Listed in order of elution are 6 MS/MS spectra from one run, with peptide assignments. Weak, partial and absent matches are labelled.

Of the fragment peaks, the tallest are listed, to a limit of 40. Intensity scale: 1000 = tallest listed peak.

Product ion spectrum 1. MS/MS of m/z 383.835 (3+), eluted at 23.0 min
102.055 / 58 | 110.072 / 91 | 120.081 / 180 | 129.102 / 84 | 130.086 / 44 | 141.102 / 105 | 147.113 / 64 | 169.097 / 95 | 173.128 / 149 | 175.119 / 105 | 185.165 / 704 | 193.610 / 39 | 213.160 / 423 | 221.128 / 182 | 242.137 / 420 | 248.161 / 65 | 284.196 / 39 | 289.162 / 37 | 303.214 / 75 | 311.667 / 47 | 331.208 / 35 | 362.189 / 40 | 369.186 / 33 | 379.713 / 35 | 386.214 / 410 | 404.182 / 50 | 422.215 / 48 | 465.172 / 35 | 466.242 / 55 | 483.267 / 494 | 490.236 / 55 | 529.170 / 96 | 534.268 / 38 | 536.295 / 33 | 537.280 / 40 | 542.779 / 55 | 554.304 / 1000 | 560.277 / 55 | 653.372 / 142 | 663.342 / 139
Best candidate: M[+15.9949]HEDIEMTK (strong)
Theoretical neutral mass: 1148.4842 Da | Cleavages seen: 3 of 8
Ions assigned:
m/z 102.06: imm(E)
m/z 110.07: imm(H)
m/z 129.10: y1-H2O
m/z 130.09: y1-NH3
m/z 147.11: y1
m/z 248.16: y2
m/z 465.17: b4-CH4SO
m/z 490.24: y4-H2O
m/z 529.17: b4
Another precursor seems to contribute: IVAPPGGR [z=2] - y1 175.12, b2 213.16, b3 284.20, y3 289.16, y4 386.21, y5 483.27, y6 554.30, y7 653.37

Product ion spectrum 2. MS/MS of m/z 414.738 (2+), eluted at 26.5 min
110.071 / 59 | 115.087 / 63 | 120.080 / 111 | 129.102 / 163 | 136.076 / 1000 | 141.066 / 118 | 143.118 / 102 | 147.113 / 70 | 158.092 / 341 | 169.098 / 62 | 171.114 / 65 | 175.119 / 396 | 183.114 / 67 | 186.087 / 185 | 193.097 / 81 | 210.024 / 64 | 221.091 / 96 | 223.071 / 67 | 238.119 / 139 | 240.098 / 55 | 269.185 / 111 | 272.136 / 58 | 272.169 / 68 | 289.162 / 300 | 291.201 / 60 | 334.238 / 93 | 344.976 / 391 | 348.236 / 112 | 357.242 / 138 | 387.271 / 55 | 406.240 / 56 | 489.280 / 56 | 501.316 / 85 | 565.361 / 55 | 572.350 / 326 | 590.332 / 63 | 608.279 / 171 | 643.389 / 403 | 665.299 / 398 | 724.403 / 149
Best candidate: NAAANVLR (very strong)
Theoretical neutral mass: 827.4613 Da | Cleavages seen: 5 of 7
Ions assigned:
m/z 158.09: a2
m/z 175.12: y1
m/z 186.09: b2
m/z 240.10: b3-NH3
m/z 387.27: y3
m/z 501.32: y4
m/z 572.35: y5
m/z 643.39: y6

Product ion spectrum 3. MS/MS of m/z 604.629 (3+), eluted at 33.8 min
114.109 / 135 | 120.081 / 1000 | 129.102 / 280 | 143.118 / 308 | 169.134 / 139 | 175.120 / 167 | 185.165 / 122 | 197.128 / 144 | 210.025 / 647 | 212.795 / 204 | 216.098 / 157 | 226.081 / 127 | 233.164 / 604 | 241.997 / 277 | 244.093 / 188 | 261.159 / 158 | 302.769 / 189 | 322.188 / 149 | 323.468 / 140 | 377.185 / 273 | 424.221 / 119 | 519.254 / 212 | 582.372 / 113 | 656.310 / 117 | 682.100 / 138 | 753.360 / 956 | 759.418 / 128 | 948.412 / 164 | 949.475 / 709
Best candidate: FLNENSSAPVPHGESAR (strong)
Theoretical neutral mass: 1810.8598 Da | Cleavages seen: 6 of 16
Ions assigned:
m/z 120.08: imm(F)
m/z 169.13: PV-CO internal
m/z 175.12: y1
m/z 197.13: PV internal
m/z 216.10: NE-CO internal
m/z 226.08: NE-H2O internal
m/z 233.16: a2
m/z 244.09: NE internal
m/z 261.16: b2
m/z 377.19: y7^2
m/z 519.25: y5
m/z 656.31: y6
m/z 753.36: y7
m/z 949.48: y9

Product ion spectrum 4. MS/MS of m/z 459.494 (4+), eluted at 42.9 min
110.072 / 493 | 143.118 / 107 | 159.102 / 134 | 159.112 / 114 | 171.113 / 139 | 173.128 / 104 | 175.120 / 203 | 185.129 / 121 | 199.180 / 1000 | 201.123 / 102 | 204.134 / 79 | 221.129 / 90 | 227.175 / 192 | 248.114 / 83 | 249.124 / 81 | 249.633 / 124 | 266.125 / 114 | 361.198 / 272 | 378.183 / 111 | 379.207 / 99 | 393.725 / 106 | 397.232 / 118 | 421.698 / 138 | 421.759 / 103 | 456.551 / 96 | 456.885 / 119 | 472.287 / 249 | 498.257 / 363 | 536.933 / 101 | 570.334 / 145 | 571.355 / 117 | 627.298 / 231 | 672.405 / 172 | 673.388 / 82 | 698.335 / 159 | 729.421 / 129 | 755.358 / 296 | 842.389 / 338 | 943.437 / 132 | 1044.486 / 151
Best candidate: LILGAHSVTTSGAEHWR (very strong)
Theoretical neutral mass: 1833.9486 Da | Cleavages seen: 11 of 16
Ions assigned:
m/z 110.07: imm(H)
m/z 143.12: LG-CO internal
m/z 171.11: LG internal
m/z 173.13: VT-CO internal
m/z 175.12: y1
m/z 199.18: a2
m/z 201.12: VT internal
m/z 227.18: b2
m/z 249.63: y3^2
m/z 266.13: GAH internal
m/z 361.20: y2
m/z 378.18: y6^2
m/z 379.21: LGAH internal
m/z 421.70: y7^2
m/z 456.55: y12^3
m/z 456.89: y12^3 isotope
m/z 498.26: y3
m/z 536.93: y15^3
m/z 627.30: y4
m/z 698.34: y5
m/z 755.36: y6
m/z 842.39: y7
m/z 943.44: y8
m/z 1044.49: y9

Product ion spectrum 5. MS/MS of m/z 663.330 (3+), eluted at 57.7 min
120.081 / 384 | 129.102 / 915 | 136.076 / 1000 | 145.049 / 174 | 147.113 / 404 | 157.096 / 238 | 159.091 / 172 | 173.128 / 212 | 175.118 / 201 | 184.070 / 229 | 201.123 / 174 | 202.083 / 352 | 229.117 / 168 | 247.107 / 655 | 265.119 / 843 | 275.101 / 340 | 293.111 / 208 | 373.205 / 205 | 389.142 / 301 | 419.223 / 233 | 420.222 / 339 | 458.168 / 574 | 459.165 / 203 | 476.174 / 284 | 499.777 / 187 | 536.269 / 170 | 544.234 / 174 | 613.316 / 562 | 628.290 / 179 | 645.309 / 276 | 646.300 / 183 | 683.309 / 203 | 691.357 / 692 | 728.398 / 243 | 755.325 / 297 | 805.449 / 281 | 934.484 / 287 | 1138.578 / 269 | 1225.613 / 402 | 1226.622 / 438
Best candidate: EYNSIGVSGFEIRYPEK (very strong)
Theoretical neutral mass: 1986.9687 Da | Cleavages seen: 9 of 16
Ions assigned:
m/z 120.08: imm(F)
m/z 129.10: y1-H2O
m/z 136.08: imm(Y)
m/z 147.11: y1
m/z 157.10: GV internal
m/z 173.13: SI-CO internal
m/z 201.12: SI internal
m/z 265.12: a2
m/z 275.10: b2-H2O
m/z 293.11: b2
m/z 373.21: y3
m/z 389.14: b3-H2O
m/z 476.17: b4-H2O
m/z 536.27: y4
m/z 613.32: y10^2
m/z 691.36: y12^2
m/z 805.45: y6
m/z 934.48: y7
m/z 1138.58: y9
m/z 1225.61: y10
m/z 1226.62: y10 isotope

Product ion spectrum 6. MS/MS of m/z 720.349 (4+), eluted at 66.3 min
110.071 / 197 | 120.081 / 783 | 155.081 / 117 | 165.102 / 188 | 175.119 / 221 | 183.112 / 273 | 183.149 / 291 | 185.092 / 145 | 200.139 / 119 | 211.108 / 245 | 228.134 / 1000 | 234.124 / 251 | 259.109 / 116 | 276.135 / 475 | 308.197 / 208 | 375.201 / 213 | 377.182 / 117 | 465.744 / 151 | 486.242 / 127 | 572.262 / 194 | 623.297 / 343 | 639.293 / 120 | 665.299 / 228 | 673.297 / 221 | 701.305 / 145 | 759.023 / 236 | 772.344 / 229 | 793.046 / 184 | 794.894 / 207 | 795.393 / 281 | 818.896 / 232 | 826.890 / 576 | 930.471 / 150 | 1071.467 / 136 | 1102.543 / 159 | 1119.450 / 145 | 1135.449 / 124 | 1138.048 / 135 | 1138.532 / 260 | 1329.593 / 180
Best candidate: INFQTPGM[+15.9949]LSHPPIPITDMAEHMER (moderate); INFQTPGMLSHPPIPITDM[+15.9949]AEHMER (very weak)
Ions assigned (first sequence):
m/z 110.07: imm(H)
m/z 120.08: imm(F)
m/z 155.08: PG internal
m/z 175.12: y1
m/z 200.14: a2
m/z 211.11: b2-NH3
m/z 228.13: b2
m/z 276.14: FQ internal
m/z 308.20: PPI internal
m/z 375.20: b3
m/z 377.18: FQT internal
m/z 572.26: y4
m/z 639.29: PGM[+15.9949]LSH internal
m/z 665.30: y11^2
m/z 701.31: y5
m/z 759.02: y20^3
m/z 772.34: y6
m/z 818.90: y14^2
m/z 1119.45: y9
m/z 1138.05: y20^2
m/z 1329.59: y11

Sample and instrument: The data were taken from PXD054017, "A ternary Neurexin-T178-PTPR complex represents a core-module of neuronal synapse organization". The study covers Mus musculus and Rattus norvegicus. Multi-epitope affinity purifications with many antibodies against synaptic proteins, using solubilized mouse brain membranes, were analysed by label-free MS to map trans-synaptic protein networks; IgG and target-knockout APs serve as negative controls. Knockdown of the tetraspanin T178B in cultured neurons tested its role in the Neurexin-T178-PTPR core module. The digestion used trypsin.